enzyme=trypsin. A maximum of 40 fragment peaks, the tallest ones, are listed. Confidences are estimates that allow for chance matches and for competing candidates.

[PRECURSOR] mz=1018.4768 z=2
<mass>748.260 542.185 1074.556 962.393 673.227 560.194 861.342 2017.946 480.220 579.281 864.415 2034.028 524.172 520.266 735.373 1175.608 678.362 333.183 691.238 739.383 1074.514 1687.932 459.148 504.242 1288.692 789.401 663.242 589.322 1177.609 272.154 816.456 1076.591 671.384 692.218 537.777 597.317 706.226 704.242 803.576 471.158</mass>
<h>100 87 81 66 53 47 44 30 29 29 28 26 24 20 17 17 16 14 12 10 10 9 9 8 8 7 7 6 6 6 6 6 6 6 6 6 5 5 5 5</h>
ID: C[+39.9949]VDTTMGLTPLEGVVM[+15.9949]GTR [likely, 70%]
Precursor neutral mass: 2034.939 Da
Ion assignments:
| m/z | ion |
|---|---|
| 333.183 | y_3 |
| 459.148 | b_4 |
| 480.220 | y_4 |
| 537.777 | y_10^2+ |
| 542.185 | b_5-18 |
| 560.194 | b_5 |
| 579.281 | y_5 |
| 663.242 | a_6 |
| 673.227 | b_6-18 |
| 678.362 | y_6 |
| 691.238 | b_6 |
| 735.373 | y_7 |
| 748.260 | b_7 |
| 789.401 | y_15^2+ |
| 861.342 | b_8 |
| 864.415 | y_8 |
| 962.393 | b_9 |
| 1074.556 | y_10 |
| 1175.608 | y_11 |
| 1288.692 | y_12 |